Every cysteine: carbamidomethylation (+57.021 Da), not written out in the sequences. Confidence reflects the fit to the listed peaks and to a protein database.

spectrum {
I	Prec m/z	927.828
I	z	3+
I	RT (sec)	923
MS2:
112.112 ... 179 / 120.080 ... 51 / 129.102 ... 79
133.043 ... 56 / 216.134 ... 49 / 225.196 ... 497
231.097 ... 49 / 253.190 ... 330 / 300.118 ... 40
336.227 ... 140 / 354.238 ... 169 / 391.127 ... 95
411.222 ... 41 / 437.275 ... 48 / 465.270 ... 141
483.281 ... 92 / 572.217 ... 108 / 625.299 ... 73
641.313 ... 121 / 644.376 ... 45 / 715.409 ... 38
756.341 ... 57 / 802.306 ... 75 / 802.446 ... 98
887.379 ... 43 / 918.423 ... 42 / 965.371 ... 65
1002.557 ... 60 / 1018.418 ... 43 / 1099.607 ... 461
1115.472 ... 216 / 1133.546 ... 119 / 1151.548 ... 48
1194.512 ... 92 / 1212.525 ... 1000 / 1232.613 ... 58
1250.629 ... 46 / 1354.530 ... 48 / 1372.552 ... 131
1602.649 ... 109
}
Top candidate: SKPSDLASTYTVLATFPSISAAQNALK
Chance of being right: 90%
Also possible: -
PTMs: none; Explained intensity: 23%; Bonds covered: 8 of 26; Observed mass: 2780.462 Da
Peak labels:
m/z 120.080: Imm-F
m/z 129.102: y1-H2O
m/z 216.134: b2
m/z 300.118: PSD internal
m/z 644.376: y6
m/z 715.409: y7
m/z 802.446: y8
m/z 1002.557: y10
m/z 1099.607: y11
m/z 1133.546: b11-H2O
m/z 1151.548: b11
m/z 1232.613: b12-H2O
m/z 1250.629: b12

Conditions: Enzyme: trypsin. Analysis was carried out on Orbitrap Fusion Lumos.